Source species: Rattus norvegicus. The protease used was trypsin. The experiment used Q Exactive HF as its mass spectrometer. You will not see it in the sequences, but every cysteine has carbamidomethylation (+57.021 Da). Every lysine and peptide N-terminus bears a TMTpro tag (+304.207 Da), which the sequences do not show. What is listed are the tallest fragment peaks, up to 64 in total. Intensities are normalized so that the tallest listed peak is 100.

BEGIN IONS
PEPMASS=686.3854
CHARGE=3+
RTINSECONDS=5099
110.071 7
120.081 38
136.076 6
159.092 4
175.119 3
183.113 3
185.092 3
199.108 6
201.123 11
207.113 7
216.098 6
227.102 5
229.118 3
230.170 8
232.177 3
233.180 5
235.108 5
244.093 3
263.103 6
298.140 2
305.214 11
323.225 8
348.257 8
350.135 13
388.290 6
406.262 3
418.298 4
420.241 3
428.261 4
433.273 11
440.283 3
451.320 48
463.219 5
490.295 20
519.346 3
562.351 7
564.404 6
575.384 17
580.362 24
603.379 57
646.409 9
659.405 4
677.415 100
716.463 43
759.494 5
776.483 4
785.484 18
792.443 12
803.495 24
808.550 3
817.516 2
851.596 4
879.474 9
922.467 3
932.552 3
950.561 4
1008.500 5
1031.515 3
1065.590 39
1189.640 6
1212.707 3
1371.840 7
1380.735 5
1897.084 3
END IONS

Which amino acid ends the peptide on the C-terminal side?
Lysine, K.

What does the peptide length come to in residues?
Length: 13 residues.

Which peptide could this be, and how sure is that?
QGILSFDLSDPEK
Confidence: near certain

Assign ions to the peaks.
451.320 (y(1)+), 580.362 (y(2)+), 677.415 (y(3)+), 792.443 (y(4)+), 879.474 (y(5)+), 433.273 (b(1)+), 490.295 (b(2)+), 603.379 (b(3)+), 716.463 (b(4)+), 803.495 (b(5)+), 950.561 (b(6)+), 1065.590 (b(7)+), 1380.735 (b(10)+), 562.351 (y(2)-H2O+), 659.405 (y(3)-H2O+), 785.484 (b(5)-H2O+), 932.552 (b(6)-H2O+), 575.384 (a(3)+), 183.113 (LS-H2O internal), 199.108 (PE-CO internal), 201.123 (LS internal), 207.113 (SF-CO internal), 227.102 (PE internal), 229.118 (DL internal), 235.108 (SF internal), 263.103 (FD internal), 350.135 (SFD internal), 463.219 (LSFD internal), 120.081 (F immonium), 305.214 (whole tag)

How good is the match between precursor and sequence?
The m/z calculates to 686.3852, so the error is +0.3 ppm.

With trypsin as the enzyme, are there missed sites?
None present.

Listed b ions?
b1, b2, b3, b4, b5, b6, b7 and b10.